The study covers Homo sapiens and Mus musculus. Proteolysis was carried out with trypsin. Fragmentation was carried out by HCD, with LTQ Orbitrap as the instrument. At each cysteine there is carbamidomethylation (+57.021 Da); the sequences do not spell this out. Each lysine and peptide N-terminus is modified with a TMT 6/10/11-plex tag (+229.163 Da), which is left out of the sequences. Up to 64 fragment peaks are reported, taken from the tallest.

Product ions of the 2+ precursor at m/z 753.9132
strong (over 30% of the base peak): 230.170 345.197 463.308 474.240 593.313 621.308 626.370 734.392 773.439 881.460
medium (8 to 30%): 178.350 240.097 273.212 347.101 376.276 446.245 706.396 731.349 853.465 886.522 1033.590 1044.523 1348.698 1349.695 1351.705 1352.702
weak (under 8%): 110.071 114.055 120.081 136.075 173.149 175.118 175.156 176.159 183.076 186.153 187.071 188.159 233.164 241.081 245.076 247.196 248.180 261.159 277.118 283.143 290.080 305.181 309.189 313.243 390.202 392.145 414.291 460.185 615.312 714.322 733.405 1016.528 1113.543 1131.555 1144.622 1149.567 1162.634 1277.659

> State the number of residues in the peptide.
The peptide is 8 residues long.

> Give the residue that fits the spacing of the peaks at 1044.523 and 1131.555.
Taking the difference yields 87.032, in agreement with serine (S), residue mass 87.032.

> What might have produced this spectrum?
DEFIFYSK (prob. 99%)

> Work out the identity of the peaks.
120.081	imm F
136.075	imm Y
230.170	whole tag
233.164	int FI-CO
261.159	int FI
277.118	int EF
345.197	b1
376.276	y1
390.202	int EFI
446.245	a2
463.308	y2
474.240	b2
593.313	a3
621.308	b3
626.370	y3
706.396	a4
734.392	b4
773.439	y4
853.465	a5
881.460	b5
886.522	y5
1016.528	a6
1033.590	y6
1044.523	b6
1113.543	b7-H2O
1131.555	b7
1144.622	y7-H2O
1162.634	y7

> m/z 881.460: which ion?
The peak at m/z 881.460 belongs to b5, i.e. the first 5 residues (DEFIF), charge 1+.

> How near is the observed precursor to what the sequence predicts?
The theoretical m/z is 753.9159, which gives an error of -3.5 ppm.

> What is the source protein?
Uridine-cytidine kinase-like 1 (UCKL1, Q9NWZ5, Homo sapiens), residues 348 to 355 (other genes whose proteins hold it: 1).